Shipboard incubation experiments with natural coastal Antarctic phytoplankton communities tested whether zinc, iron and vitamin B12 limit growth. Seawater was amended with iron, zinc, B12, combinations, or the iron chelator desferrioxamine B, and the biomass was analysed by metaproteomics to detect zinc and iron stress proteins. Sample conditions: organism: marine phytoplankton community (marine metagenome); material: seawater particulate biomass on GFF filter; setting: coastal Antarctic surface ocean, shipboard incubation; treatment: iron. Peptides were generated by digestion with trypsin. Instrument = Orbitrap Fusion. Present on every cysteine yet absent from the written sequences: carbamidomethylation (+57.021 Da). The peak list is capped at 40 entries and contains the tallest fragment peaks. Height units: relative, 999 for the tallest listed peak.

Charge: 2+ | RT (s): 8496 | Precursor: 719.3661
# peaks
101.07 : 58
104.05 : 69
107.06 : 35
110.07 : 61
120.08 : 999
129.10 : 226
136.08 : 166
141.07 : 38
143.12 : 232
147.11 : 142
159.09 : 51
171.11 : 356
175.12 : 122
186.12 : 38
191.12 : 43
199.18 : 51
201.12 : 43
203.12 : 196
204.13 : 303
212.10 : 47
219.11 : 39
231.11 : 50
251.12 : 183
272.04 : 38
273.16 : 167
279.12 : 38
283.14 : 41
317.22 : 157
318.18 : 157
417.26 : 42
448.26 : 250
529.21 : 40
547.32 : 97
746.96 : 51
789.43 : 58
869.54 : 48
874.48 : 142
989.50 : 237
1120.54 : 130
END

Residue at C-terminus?
Lysine [K].

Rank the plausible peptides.
VAFMDGNGVVMLGK
Probability: 99%

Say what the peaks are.
147.11 → y1
204.13 → y2
317.22 → y3
448.26 → y4
547.32 → y5
874.48 → y9
989.50 → y10
1120.54 → y11
171.11 → b2
318.18 → b3
129.10 → y1-H2O
186.12 → y2-H2O
143.12 → a2
191.12 → int(AF-CO)
219.11 → int(AF)
231.11 → int(VM)
251.12 → int(FM-CO)
279.12 → int(FM)
104.05 → imm(M)
120.08 → imm(F)

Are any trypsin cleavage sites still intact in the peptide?
No missed cleavages.